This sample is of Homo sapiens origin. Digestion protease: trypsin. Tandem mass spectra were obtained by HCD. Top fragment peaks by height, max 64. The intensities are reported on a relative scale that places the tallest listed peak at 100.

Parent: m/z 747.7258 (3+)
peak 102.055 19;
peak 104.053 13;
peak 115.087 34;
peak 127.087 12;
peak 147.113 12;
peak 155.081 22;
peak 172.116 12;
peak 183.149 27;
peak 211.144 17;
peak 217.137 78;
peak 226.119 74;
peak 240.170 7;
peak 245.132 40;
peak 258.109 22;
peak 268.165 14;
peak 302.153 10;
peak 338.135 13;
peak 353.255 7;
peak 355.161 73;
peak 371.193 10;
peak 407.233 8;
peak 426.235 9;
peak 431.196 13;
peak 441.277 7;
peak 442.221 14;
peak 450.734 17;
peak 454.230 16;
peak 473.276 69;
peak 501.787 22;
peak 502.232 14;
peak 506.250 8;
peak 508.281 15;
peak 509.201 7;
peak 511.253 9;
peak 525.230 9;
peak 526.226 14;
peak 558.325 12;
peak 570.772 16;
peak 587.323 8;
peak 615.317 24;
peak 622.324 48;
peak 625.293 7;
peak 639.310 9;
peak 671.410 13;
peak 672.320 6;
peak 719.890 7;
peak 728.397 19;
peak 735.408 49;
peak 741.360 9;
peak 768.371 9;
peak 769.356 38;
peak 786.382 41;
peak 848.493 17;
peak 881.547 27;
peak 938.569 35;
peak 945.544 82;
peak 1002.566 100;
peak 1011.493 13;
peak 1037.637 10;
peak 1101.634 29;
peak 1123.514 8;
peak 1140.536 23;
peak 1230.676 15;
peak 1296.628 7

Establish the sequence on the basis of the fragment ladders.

The precursor appears at m/z 747.7258 with charge 3+; its neutral mass is 2240.156 Da.

Starting from water plus a proton (19.018), the y series reads from the C-terminus:
y1 147.113: +128.095 = K
y3 407.233: +260.120 = possibly L/I + M(+15.99), or P + Y (order not shown)
y4 508.281: +101.048 = T
y5 622.324: +114.043 = N
y6 735.408: +113.084 = L/I
y7 848.493: +113.085 = L/I
y8 945.544: +97.051 = P
y9 1002.566: +57.022 = G
y10 1101.634: +99.068 = V
y11 1230.676: +129.042 = E
Last y ion to MH+: 1010.49 = an open gap

b series, read from the N-terminus, starting from a proton (1.007):
b2 245.132: +244.125 = possibly F + P, or L/I + M (order not shown)
b3 302.153: +57.021 = G
b4 431.196: +129.043 = E
b5 502.232: +71.036 = A
b6 615.317: +113.085 = L/I
b8 786.382: +171.065 = possibly G + N (order not shown)
b10 1011.493: +225.111 = possibly P + Q (order not shown)
b11 1140.536: +129.043 = E
b ion 1296.628: +156.092 = possibly R, or G + V (order not shown)

The steps fix (244.125 Da)GEAL(171.065 Da)(225.111 Da)EVGPLLNT(260.120 Da)K, where a mass stands for residues that they leave open. Any L could be I.

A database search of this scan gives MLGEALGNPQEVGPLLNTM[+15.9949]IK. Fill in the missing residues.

Gap 244.125 -> ML (244.125)
Gap 171.065 -> GN (171.064)
Gap 225.111 -> PQ (225.111)
Gap 260.120 -> M[+15.9949]I (260.119)
Whole peptide: calculated 2240.154 Da, measured 2240.156.

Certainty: high, 99%
Peak labels: 102.06 = E immonium, 104.05 = M immonium, 127.09 = int(GP-CO), 147.11 = y1, 155.08 = int(GP), 183.15 = int(PL-CO), 211.14 = int(PL), 217.14 = a2, 226.12 = int(PQ), 245.13 = b2, 258.11 = int(QE), 268.17 = int(GPL), 302.15 = b3, 355.16 = int(PQE), 371.19 = int(LGEA), 407.23 = y3, 431.20 = b4, 441.28 = y8-CH4SO++, 454.23 = int(PQEV), 473.28 = y8++, 501.79 = y9++, 502.23 = b5, 508.28 = y4, 511.25 = int(PQEVG), 558.33 = y5-CH4SO, 587.32 = a6, 615.32 = b6, 622.32 = y5, 671.41 = y6-CH4SO, 719.89 = y13-NH3++, 728.40 = y13++, 735.41 = y6, 768.37 = b8-H2O, 769.36 = b8-NH3, 786.38 = b8, 848.49 = y7, 881.55 = y8-CH4SO, 938.57 = y9-CH4SO, 945.54 = y8, 1002.57 = y9, 1011.49 = b10, 1037.64 = y10-CH4SO, 1101.63 = y10, 1123.51 = b11-NH3, 1140.54 = b11, 1230.68 = y11, 1296.63 = b13